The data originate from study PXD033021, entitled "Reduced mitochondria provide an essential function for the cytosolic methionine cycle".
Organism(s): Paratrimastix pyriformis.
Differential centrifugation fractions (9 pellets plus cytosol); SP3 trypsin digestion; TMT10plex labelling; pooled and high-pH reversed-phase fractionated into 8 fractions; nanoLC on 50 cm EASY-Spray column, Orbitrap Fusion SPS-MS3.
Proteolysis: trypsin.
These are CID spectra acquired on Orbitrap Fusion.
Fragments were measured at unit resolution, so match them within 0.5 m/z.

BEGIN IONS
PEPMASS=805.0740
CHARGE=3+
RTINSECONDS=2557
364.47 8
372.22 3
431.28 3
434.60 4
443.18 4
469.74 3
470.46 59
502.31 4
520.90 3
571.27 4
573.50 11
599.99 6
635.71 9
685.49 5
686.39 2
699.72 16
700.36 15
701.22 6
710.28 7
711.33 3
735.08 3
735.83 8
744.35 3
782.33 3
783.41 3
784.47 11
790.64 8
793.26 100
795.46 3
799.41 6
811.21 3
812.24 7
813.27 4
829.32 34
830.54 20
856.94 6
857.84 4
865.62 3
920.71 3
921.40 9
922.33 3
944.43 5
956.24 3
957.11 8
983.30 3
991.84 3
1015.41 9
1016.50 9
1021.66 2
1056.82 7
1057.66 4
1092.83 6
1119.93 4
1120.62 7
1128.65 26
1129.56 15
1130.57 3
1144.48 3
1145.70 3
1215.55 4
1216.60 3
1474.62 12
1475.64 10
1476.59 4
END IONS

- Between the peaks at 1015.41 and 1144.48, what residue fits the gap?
  Measured gap 129.07 versus residue mass 129.04: a match to glutamate (E).

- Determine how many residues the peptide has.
  It contains 21 residues.

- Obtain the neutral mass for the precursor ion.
  It is 2412.200 Da, since (m/z − 1.00728) × 3 gives that value.

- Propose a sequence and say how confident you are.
  [TMT6plex]-AAAQRPDTSAAEADQQAAQQR
Assignment confidence: 99%

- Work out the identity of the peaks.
  372.22 = b2 | 431.28 = y3 | 443.18 = b3 | 470.46 = b7++ | 502.31 = y4 | 520.90 = b8++ | 571.27 = b4 | 635.71 = b11++ | 699.72 = b12++ | 793.26 = b14++ | 795.46 = y15++ | 829.32 = y7 | 856.94 = b15++ | 921.40 = b7-H2O or b16++ | 944.43 = y8 | 991.84 = b18++ | 1015.41 = y9 | 1021.66 = y19++ | 1119.93 = b20++ | 1144.48 = y10 | 1215.55 = y11 | 1216.60 = y11 13C | 1474.62 = y14 | 1475.64 = y14 13C

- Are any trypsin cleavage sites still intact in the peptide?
  No.